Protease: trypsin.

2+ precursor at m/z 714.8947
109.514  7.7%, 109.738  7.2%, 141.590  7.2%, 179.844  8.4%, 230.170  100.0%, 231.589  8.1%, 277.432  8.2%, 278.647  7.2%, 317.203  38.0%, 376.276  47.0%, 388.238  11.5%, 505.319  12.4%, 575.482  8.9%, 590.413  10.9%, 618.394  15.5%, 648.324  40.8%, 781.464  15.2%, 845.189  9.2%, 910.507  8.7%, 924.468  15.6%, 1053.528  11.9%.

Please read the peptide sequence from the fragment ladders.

A neutral mass of 1427.775 Da follows from the precursor at m/z 714.8947 with charge 2+.

y ions: C-terminus first, starting mass water plus a proton (19.018):
y1 376.276: +357.258 = K(+229.16)
y2 505.319: +129.043 = E
y3 618.394: +113.075 = L/I
y4 781.464: +163.070 = Y
y5 910.507: +129.043 = E
The last y ion falls 518.28 short of MH+, which corresponds to an unresolved gap

For the b series, read from the N-terminus and start from a proton (1.007):
b1 317.203: +316.196 = S with the terminal +229.16
b2 388.238: +71.035 = A
b4 648.324: +260.086 = a gap, perhaps E + M
b6 924.468: +276.144 = a gap, perhaps L/I + Y
From the end of the b ladder to the whole peptide (MH+, less water): 486.30 = a gap, perhaps E + K(+229.16)

The complement of y 910.507 lies 131.04 from b 388.238: M

The peptide assignment is [TMT6plex]-SAMEYLEK[TMT6plex], for which the calculated mass is 1427.774 Da. The masses do not tell L from I, so that choice is not read from the ladders.

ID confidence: 99%
Peak labels: whole tag = 230.170 | b1 = 317.203 | y1 = 376.276 | b2 = 388.238 | y2 = 505.319 | y3 = 618.394 | b4 = 648.324 | y4 = 781.464 | y5 = 910.507 | b6 = 924.468